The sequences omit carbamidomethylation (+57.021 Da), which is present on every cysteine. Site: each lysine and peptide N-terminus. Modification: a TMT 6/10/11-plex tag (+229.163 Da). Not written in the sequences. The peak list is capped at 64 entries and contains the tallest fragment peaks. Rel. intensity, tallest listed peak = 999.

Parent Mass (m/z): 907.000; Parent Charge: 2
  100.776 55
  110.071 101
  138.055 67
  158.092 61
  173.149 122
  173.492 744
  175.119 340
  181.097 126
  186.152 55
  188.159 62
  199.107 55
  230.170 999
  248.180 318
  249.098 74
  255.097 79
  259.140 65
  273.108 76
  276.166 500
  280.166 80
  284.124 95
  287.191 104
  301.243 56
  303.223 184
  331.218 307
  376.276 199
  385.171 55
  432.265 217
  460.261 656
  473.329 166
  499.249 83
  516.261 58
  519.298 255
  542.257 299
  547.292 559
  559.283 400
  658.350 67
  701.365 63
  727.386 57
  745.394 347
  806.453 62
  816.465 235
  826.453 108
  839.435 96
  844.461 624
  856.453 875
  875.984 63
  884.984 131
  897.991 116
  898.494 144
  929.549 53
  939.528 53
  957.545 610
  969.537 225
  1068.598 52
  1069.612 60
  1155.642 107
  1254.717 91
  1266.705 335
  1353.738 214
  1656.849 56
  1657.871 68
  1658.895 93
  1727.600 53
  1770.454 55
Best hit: TESPTVIPTVPGETR
Confidence: confident
Could also be: none close
Molecular formula: C76[13C]4H134N19[15N]O27
Monoisotopic mass: 1811.9832 Da
Explained intensity: 74%
Backbone bonds with an ion: 10 of 14
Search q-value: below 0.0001
Precursor neutral mass: 1811.985 Da
Order not fixed by the main ion series: P4-T5, P8-T9, P11-E13
Labelled peaks: 158.09 y1-NH3, 175.12 y1, 181.10 int. PT-H2O, 199.11 int. PT, 230.17 tag ion, 259.14 y2-NH3, 276.17 y2, 284.12 int. PGE, 303.22 a1, 331.22 b1, 385.17 int. PGET, 432.27 a2, 460.26 b2, 519.30 a3, 542.26 y5-NH3, 547.29 b3, 559.28 y5, 658.35 y6, 727.39 b5-H2O, 745.39 b5, 816.47 a6, 826.45 b6-H2O, 844.46 b6, 856.45 y8, 897.99 prec-H2O^2, 898.49 prec-NH3^2, 929.55 a7, 939.53 b7-H2O, 957.55 b7, 969.54 y9, 1068.60 y10, 1155.64 b9, 1254.72 b10, 1266.71 y12, 1353.74 y13

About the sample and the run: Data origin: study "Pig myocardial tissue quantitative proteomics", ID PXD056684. Taxon: Sus scrofa domesticus. Sample conditions: strain: Large White; material: myocardial tissue. Protease used: trypsin. These are HCD spectra acquired on Orbitrap Fusion.